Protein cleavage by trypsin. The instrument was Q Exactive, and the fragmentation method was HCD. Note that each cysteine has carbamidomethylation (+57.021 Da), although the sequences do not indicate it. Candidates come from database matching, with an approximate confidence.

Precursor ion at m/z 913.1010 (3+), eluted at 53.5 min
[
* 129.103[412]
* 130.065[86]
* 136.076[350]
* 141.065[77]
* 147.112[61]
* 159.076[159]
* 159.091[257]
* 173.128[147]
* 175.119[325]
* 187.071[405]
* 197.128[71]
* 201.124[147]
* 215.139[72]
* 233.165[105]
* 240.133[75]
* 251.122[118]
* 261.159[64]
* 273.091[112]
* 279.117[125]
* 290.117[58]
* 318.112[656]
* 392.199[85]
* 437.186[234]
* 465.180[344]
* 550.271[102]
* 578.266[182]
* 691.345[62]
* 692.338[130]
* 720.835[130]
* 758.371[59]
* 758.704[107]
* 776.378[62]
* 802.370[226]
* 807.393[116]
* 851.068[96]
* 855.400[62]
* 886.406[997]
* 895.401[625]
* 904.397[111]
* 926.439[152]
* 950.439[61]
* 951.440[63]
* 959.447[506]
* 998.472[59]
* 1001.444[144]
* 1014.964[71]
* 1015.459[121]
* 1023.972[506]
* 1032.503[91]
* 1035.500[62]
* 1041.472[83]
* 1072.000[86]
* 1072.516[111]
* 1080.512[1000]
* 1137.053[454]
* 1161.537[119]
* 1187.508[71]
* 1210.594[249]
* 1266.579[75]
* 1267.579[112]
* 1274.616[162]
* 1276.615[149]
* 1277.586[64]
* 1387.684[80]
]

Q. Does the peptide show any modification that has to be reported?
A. Yes, the peptide is modified: deamidation on N15.

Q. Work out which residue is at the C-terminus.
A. That is arginine (R).

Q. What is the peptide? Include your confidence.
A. GEMFILEKGEYPRWN[+0.9840]TWSSSYR (confidence 99%)

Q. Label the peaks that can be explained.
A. imm. Y = 136.08, a2 = 159.08, imm. W = 159.09, y1 = 175.12, b2 = 187.07, int. FI-28 = 233.17, int. MF-28 = 251.12, int. FI = 261.16, int. MF = 279.12, a3 = 290.12, b3 = 318.11, int. MFI = 392.20, a4 = 437.19, b4 = 465.18, a5 = 550.27, b5 = 578.27, b6 = 691.35, y11^2 = 720.84, y12^2 = 802.37, y19^3 = 807.39, y7 = 886.41, y14^2 = 895.40, b15^2 = 926.44, y15-18^2 = 950.44, y15^2 = 959.45, y16-18^2 = 1014.96, y16-17^2 = 1015.46, y16^2 = 1023.97, y17-17^2 = 1072.00, y17^2 = 1080.51, y18^2 = 1137.05, y9 = 1187.51, y19^2 = 1210.59